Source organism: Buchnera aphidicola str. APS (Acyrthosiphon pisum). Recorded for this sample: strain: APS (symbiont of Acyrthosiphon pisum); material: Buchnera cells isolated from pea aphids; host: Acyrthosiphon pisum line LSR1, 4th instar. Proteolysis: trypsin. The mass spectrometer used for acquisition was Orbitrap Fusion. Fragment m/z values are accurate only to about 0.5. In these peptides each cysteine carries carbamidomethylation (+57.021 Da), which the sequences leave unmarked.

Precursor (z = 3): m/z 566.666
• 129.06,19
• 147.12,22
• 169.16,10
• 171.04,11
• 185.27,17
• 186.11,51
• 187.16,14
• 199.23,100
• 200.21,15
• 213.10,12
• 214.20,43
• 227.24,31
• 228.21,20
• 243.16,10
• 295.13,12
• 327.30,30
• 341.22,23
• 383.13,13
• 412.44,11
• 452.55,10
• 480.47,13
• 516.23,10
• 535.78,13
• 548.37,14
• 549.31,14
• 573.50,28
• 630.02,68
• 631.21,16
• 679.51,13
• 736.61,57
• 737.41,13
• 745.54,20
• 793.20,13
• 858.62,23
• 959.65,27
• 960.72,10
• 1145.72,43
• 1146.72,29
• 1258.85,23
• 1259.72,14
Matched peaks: {"147.12": "y1 +K", "745.54": "y7", "858.62": "y8 +I", "959.65": "y9 +T", "480.47": "y9²⁺", "1145.72": "y11 +GE", "573.50": "y11²⁺", "1258.85": "y12 +L", "630.02": "y12²⁺", "679.51": "y13²⁺ +V", "736.61": "y14²⁺ +N", "793.20": "y15²⁺ +I", "227.24": "b2 +II", "341.22": "b3 +N", "243.16": "y2-NH3", "199.23": "a2", "960.72": "y9 M+1", "1146.72": "y11 M+1", "1259.72": "y12 M+1"}
What it could be:
1) IINVLGETIDNKGALK (confidence 0.99)
Mods: none
Formula: C75H132N20O24
Matched intensity: 61%
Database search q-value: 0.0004
Source protein: ATP synthase subunit beta (atpD, P57124)
Precursor neutral mass: 1696.976 Da
Residues the ladder does not order: G6-E7, D10-L15